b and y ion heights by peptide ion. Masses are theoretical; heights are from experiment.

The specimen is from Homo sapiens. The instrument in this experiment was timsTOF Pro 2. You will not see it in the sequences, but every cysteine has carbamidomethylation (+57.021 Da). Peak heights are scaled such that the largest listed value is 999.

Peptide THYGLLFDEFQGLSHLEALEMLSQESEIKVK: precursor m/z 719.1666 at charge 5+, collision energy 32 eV
685.367 999 b6; 572.283 919 b5; 524.288 601 y9 2+; 239.114 521 b2; 616.403 383 y5; 947.462 374 b8;
1076.505 360 b9; 1151.063 346 b20 2+; 703.435 341 y6; 710.871 341 y12 2+; 832.477 317 y7; 832.435 308 b7;
1047.568 246 y9; 1291.693 128 y11; 1092.583 47 y19 2+

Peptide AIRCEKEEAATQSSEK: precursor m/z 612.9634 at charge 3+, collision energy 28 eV
444.224 999 b7 2+; 544.264 991 b9 2+; 578.278 950 y5; 821.400 737 y8; 1079.485 696 y10; 750.363 647 y7;
781.367 647 b14 2+; 758.398 287 b6; 679.326 98 y6

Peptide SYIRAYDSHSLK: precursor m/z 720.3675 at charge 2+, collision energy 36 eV
869.415 999 b7; 347.229 938 y3; 571.320 747 y5; 591.325 724 b5; 1293.622 694 b11; 1093.506 587 b9;
260.197 564 y2; 686.347 557 y6; 956.447 519 b8; 1180.538 420 b10; 520.288 351 b4; 920.447 214 y8

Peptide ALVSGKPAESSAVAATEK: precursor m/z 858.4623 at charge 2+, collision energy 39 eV
1160.579 999 y12; 556.345 666 b6; 428.250 603 b5; 371.229 555 b4; 519.277 548 y5; 653.398 513 b7;
1339.722 423 b15; 1268.684 333 b14

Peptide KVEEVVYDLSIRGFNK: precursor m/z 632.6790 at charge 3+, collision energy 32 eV
606.822 999 y10 2+; 834.933 591 y14 2+; 467.777 579 y8 2+; 875.462 553 b15 2+; 525.291 511 y9 2+; 357.213 500 b3;
411.235 492 y7 2+; 585.324 492 b5; 716.396 465 b12 2+; 734.431 431 y6; 684.393 408 b6; 481.745 400 b8 2+;
538.287 381 b9 2+; 962.483 362 b8; 1162.599 355 b10; 884.467 347 y15 2+; 465.246 282 y4; 821.463 244 y7;
1049.574 244 y9; 621.347 240 y5; 1212.637 225 y10; 1311.706 187 y11; 1075.567 183 b9; 486.256 179 b4;
934.547 175 y8; 847.456 156 b7

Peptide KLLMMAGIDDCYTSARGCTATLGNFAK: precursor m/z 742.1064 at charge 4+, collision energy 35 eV
745.410 999 b7; 683.848 842 y13 2+; 777.888 842 y15 2+; 375.711 641 y7 2+; 859.420 620 y16 2+; 1072.983 605 b19 2+;
479.261 600 y4; 1159.026 596 b21 2+; 487.264 590 b9 2+; 1054.462 540 y19 2+; 1088.548 530 b10; 996.949 525 y18 2+;
617.351 519 b5; 536.283 490 y5; 1175.034 479 y22 2+; 688.388 459 b6; 649.367 409 y6; 486.311 373 b4;
727.364 353 y14 2+; 750.414 318 y7; 973.521 318 b9; 1248.578 318 b11; 858.494 308 b8; 1139.551 298 y11

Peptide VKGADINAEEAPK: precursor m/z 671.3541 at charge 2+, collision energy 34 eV
244.166 999 y2; 1114.537 999 y11; 1098.543 845 b11; 444.245 837 y4; 471.256 828 b5; 573.288 777 y5;
644.325 751 y6; 871.452 675 y8; 986.479 598 y9; 1242.632 563 y12; 769.420 512 b8; 1027.505 495 b10;
758.368 478 y7; 356.229 384 b4; 1057.516 179 y10

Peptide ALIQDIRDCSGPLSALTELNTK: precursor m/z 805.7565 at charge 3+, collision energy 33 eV
1059.528 999 y19 2+; 720.369 892 b13 2+; 937.986 872 y17 2+; 995.499 811 y18 2+; 855.946 711 b16 2+; 1243.689 670 y12;
799.404 637 b15 2+; 593.838 603 y11 2+; 1229.594 563 b11; 615.301 537 b11 2+; 426.271 490 b4; 889.499 456 y8;
1027.533 436 b19 2+; 604.330 389 y5; 976.531 369 y9; 818.462 349 y7; 654.382 322 b6; 705.378 215 y6;
1172.573 168 b10; 1084.554 141 b20 2+

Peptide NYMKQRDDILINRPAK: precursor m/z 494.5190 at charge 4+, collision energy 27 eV
462.803 999 y8 2+; 698.431 867 y6; 783.957 748 y13 2+; 811.515 715 y7; 924.599 675 y8; 719.910 642 y12 2+;
849.478 576 y14 2+; 1051.463 463 b8; 585.347 430 y5; 471.304 404 y4

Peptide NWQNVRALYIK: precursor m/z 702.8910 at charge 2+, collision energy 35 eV
423.260 999 y3; 260.197 963 y2; 1145.585 686 b9; 543.231 522 b4; 429.188 492 b3; 798.401 451 b6;
536.344 405 y4; 607.381 405 y5; 301.130 394 b2; 1258.669 348 b10; 763.482 333 y6; 1104.652 328 y9;
869.438 323 b7; 982.522 312 b8; 862.551 236 y7; 976.594 220 y8